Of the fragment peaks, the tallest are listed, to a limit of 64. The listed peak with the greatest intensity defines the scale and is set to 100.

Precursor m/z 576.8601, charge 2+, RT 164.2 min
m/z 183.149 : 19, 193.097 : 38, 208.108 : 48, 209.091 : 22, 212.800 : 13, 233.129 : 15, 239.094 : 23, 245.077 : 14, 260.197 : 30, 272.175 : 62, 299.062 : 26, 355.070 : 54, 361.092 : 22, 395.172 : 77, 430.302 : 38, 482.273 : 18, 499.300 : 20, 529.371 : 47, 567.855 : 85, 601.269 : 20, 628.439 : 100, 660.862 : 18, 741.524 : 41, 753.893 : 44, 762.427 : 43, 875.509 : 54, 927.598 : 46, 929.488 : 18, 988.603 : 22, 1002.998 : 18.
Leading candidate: QPWIVVGLLK, probability 0.99
Formula: C57H93N13O12 | Monoisotopic mass: 1151.7067 Da | Precursor error: -0.9 ppm | Bond coverage: 6 of 9 | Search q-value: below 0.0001 | Source protein: Cytochrome d ubiquinol oxidase, subunit I (cydA, Q8KBG9) | Organism: Chlorobaculum tepidum | Order not fixed by the main ion series: Q1-P2, G7-L8, L9-K10
Annotation: y6 (628.439) | precursor-H2O^2 (567.855) | b3-NH3 (395.172) | b8-H2O (875.509) | b2-H2O (208.108) | y5 (529.371) | y8 (927.598) | b7-H2O (762.427) | y7 (741.524) | y4 (430.302) | y2 (260.197) | b9-H2O (988.603) | b2-NH3 (209.091)

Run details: The sample under study is from Chlorobaculum tepidum TLS. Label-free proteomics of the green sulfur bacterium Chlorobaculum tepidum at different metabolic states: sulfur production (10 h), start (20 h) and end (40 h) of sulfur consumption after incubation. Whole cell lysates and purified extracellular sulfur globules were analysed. Sample details: material: whole cell lysate; time: 20 hours post incubation. The protease used was trypsin. Precursors were fragmented using HCD.